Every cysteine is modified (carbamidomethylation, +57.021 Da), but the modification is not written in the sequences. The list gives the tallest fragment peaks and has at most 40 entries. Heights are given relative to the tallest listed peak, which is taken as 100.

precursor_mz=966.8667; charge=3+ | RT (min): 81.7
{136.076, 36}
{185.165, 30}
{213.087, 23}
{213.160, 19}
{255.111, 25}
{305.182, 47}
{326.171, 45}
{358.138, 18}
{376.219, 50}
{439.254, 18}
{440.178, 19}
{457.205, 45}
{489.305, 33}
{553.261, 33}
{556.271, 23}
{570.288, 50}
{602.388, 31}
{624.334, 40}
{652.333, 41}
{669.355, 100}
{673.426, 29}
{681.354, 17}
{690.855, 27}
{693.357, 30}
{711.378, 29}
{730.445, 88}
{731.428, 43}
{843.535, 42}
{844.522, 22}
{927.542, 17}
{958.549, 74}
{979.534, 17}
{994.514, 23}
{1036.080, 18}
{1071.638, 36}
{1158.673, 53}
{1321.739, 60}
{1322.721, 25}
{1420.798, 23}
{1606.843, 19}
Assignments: 136.076 -> immonium Y | 185.165 -> a2+ | 213.087 -> PD internal | 213.160 -> b2+ | 305.182 -> y3+ | 326.171 -> PDL internal | 358.138 -> DNQ internal | 376.219 -> y4+ | 439.254 -> PDLL internal | 457.205 -> VDNQ internal | 489.305 -> y5+ | 553.261 -> b5-NH3+ | 570.288 -> b5+ | 602.388 -> y6+ | 624.334 -> PDLLAN internal | 652.333 -> b6-NH3+ | 669.355 -> b6+ | 673.426 -> y7+ | 730.445 -> y8+ | 843.535 -> y9+ | 958.549 -> y10+ | 994.514 -> b9+ | 1071.638 -> y11+ | 1158.673 -> y12+ | 1321.739 -> y13+ | 1420.798 -> y14+
Best hit: IVDNQVPDLLANSVVYSLDLGALLAGTK
ID confidence: 0.99
Other contenders: none in contention
Mods: none
Elemental formula: C130H216N32O42
Intensity explained: 77%
Bonds covered: 16 of 27
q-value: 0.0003
Neutral mass: 2897.578 Da
Order not shown by the fragments: I1-V2, D3-Q5, P7-L9, L10-V14, G26-K28

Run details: Proteolytic enzyme: trypsin.